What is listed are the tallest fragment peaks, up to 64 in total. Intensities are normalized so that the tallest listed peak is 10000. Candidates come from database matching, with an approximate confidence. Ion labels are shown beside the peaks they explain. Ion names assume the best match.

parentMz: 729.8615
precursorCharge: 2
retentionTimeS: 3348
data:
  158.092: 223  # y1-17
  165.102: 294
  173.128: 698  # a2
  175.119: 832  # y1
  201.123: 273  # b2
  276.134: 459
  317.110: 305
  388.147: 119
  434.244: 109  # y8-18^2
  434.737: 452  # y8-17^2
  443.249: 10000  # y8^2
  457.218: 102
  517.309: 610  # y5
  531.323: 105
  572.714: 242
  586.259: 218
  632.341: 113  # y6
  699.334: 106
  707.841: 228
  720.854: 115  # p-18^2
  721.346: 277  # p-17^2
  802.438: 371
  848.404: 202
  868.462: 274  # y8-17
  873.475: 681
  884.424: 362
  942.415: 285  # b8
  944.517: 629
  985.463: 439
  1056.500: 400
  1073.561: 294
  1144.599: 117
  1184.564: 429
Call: TVEEDPRDLTGAR
Confidence: 0.90
Alternatives: none
Error: -1.8 ppm
Share of listed intensity explained: 70%
Protein's organism: Ruegeria pomeroyi
Precursor neutral mass: 1457.708 Da
Stretches of unproven order: T1-V2, E3-D5, P6-R7, L9-A12
Probably co-isolated: SGGDAEAAAAELRDK (2+, m/z 730.85): b4 at 317.110 | b5 at 388.147 | y4 at 531.323 | y7 at 802.438 | y8 at 873.475 | y9 at 944.517 | y10 at 1073.561 | y11 at 1144.599

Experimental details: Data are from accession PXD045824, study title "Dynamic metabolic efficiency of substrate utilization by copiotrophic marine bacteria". The study covers Alteromonas macleodii and Ruegeria pomeroyi DSS-3. Sample conditions: strain: DSS-3; material: cells; medium: acetate. Peptides were produced with trypsin as the protease. Instrument of acquisition: Orbitrap Fusion.